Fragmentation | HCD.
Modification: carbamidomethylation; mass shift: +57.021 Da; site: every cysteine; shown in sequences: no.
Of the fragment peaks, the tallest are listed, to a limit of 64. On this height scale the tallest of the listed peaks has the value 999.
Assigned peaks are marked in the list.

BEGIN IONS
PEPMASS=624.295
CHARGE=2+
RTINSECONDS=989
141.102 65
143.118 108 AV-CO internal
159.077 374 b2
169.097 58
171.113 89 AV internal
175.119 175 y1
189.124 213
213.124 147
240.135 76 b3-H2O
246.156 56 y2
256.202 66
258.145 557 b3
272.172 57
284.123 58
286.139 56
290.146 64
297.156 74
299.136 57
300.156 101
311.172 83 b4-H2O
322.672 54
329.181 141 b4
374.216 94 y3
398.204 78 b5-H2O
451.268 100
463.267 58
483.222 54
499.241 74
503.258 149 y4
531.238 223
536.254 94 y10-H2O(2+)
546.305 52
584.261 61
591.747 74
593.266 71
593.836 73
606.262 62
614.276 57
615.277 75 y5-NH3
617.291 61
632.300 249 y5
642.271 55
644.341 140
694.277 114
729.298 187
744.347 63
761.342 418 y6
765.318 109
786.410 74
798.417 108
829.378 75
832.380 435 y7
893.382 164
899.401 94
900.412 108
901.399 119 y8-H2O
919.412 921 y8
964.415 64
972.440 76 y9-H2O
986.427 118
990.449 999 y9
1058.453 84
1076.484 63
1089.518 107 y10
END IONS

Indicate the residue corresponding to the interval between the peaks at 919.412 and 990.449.
Difference 71.037, in line with alanine (A) (residue mass 71.037).

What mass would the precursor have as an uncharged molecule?
Mass (neutral) 1246.575 Da, computed as (m/z − 1.00728) × 2.

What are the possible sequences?
SAVASAEEEQAR
Assignment confidence: 0.99

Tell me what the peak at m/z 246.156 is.
You are looking at y2 at m/z 246.156, which corresponds to the last 2 residues (AR), charge 1+.